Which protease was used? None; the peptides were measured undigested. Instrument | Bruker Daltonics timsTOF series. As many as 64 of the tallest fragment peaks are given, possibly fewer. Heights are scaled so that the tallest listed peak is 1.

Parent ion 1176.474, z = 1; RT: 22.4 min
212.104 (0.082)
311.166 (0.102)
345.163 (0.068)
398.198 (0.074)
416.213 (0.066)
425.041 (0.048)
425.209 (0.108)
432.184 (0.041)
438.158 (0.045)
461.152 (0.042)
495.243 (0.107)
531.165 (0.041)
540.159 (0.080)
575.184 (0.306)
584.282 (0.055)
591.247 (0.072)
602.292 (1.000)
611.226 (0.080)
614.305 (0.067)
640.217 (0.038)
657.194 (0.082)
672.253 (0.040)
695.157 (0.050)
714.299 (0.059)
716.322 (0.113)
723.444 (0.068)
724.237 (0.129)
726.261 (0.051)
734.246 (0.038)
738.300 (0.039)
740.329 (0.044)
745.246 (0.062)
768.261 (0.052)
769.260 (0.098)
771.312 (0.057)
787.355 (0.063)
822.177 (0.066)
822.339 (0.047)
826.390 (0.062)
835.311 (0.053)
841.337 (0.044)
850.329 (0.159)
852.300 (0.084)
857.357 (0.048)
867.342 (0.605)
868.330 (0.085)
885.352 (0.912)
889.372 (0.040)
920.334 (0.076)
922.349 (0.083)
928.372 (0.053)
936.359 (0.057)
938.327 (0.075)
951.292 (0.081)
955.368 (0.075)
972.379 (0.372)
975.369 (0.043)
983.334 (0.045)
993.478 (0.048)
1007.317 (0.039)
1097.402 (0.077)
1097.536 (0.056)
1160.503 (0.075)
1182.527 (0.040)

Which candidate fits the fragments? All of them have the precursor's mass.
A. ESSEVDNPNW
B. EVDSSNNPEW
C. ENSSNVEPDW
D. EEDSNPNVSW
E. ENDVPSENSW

D
Series b and y, matched ions: 1 for A, 1 for B, 2 for C, 7 for D and 3 for E.

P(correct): 99%
Fragment assignments: 602.292: y5+; 885.352: b8+; 867.342: b8-H2O+; 972.379: b9+; 575.184: b5+; 716.322: y6+; 425.209: internal NPNV; 311.166: internal PNV; 769.260: b7-NH3+; 868.330: b8-NH3+; 212.104: internal NP; 955.368: b9-NH3+; 398.198: internal PNVS; 584.282: y5-H2O+; 768.261: b7-H2O+; 857.357: a8+; 461.152: b4+; 672.253: b6+